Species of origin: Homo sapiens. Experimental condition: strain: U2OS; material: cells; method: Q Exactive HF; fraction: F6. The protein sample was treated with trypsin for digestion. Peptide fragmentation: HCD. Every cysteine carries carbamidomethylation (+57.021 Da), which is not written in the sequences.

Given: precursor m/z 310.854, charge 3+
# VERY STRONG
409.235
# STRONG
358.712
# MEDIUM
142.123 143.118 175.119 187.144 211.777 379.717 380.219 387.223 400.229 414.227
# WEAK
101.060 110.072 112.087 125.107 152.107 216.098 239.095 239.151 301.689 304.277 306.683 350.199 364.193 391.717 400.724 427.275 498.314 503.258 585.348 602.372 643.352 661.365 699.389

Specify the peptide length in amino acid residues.
Peptide length = 8 residues.

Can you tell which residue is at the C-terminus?
R = arginine.

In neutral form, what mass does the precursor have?
A neutral mass of 929.540 Da follows from (m/z − 1.00728) × 3.

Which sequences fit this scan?
LTNSALRR
Conf.: secure

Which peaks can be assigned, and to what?
| m/z | ion |
|---|---|
| 409.235 | y(7)^2 |
| 358.712 | y(6)^2 |
| 175.119 | y(1) |
| 187.144 | a(2) |
| 400.229 | y(7)-H2O^2 |
| 400.724 | y(7)-NH3^2 |
| 585.348 | y(5)-NH3 |
| 301.689 | y(5)^2 |
| 350.199 | y(6)-NH3^2 |
| 427.275 | y(3)-NH3 |
| 112.087 | imm R-NH3 |
| 216.098 | int. TN |
| 602.372 | y(5) |
| 498.314 | y(4)-NH3 |
| 699.389 | y(6)-NH3 |

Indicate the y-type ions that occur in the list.
y1, y5, y6 and y7.

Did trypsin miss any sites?
1; cleavage was missed after R7.

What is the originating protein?
Retrotransposon Gag-like protein 6 (RTL6, Q6ICC9), residues 34 to 41.